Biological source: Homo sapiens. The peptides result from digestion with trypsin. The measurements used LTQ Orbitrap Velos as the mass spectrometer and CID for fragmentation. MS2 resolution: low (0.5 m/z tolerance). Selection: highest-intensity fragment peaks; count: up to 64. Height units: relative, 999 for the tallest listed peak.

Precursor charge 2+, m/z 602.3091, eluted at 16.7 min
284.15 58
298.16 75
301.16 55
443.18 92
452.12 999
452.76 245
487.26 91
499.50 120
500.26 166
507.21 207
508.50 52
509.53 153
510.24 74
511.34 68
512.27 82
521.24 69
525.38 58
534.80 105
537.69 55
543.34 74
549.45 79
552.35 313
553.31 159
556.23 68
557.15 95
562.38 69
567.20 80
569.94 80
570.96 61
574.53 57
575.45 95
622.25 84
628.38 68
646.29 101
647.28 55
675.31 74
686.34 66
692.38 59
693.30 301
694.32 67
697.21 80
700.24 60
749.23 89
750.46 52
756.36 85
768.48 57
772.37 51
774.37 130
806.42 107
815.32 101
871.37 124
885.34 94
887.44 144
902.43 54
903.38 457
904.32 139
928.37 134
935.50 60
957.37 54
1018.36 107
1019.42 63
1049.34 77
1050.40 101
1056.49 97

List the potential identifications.
GQDPLADR[Label:13C(6)15N(4)]GEK[Label:13C(6)15N(2)] - near certain

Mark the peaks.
[(452.12, "y8++"), (903.38, "y8"), (693.30, "y6"), (507.21, "y4"), (904.32, "y8 13C"), (806.42, "y7"), (1018.36, "y9"), (622.25, "y5"), (697.21, "b7"), (1049.34, "b10"), (675.31, "y6-H2O"), (694.32, "y6 13C"), (1019.42, "y9 13C"), (301.16, "b3"), (902.43, "b9-H2O")]

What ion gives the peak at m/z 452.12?
m/z 452.12, ion y8++, the last 8 residues (PLADRGEK), charge 2+.

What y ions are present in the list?
y4, y5, y6, y7, y8 and y9.

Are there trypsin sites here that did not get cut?
Count: 0.